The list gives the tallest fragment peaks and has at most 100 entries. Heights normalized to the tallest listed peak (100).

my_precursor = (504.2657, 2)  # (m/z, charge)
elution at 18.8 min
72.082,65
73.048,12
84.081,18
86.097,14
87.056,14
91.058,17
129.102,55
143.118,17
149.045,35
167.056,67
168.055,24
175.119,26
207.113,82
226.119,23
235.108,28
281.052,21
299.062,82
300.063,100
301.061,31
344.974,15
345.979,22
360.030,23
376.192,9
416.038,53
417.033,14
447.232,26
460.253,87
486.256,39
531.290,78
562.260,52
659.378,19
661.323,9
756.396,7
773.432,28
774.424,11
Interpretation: SFNKAPTSR, high, 99%
Mods: none
Elemental formula: C43H70N14O14
Theoretical neutral mass: 1006.5196 Da
Precursor mass error: -2.7 ppm
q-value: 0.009
Protein: Uncharacterized protein (PF3D7_0210900, O96191)
Protein positions: 152-160
Residues whose order the peaks leave open: S1-F2, N3-K4, P6-S8
Ion assignments: y4 at 460.253, a2 at 207.113, y5 at 531.290, b2 at 235.108, y7 at 773.432, y1 at 175.119, Imm-K-NH3 at 84.081, Imm-N at 87.056, y7-NH3 at 756.396

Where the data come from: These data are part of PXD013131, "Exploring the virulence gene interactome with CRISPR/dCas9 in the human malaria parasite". Species sampled: Plasmodium falciparum 3D7. Experimental condition: strain: 3D7. Proteolytic enzyme: trypsin. Fragmentation by HCD; spectra measured on Q Exactive HF-X.